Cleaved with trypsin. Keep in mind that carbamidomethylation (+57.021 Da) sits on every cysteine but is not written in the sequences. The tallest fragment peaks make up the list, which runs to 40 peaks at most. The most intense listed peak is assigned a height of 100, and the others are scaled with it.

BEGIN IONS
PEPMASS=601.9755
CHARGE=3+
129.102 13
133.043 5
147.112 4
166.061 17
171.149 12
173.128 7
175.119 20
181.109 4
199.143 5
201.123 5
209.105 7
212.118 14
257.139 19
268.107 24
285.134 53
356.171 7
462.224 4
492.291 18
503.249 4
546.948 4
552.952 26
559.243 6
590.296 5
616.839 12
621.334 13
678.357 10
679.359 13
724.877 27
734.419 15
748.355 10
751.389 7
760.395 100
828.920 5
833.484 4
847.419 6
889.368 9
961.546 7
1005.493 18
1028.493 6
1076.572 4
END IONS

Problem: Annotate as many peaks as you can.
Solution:
y1 +R	175.119
y4 +GFL	492.291
y5 +E	621.334
y6 +L	734.419
y7 +V	833.484
y8 +Q	961.546
y9 +D	1076.572
y10²⁺ +R	616.839
y12²⁺ +TD	724.877
y13²⁺ +A	760.395
y14²⁺ +H	828.920
y14³⁺	552.952
b2 +FH	285.134
b3 +A	356.171
y13-H2O²⁺	751.389
a2	257.139
internal-HA-CO	181.109
internal-HA	209.105

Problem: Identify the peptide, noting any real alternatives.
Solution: FHATDRDQVLEGFLR
Est. probability: 99%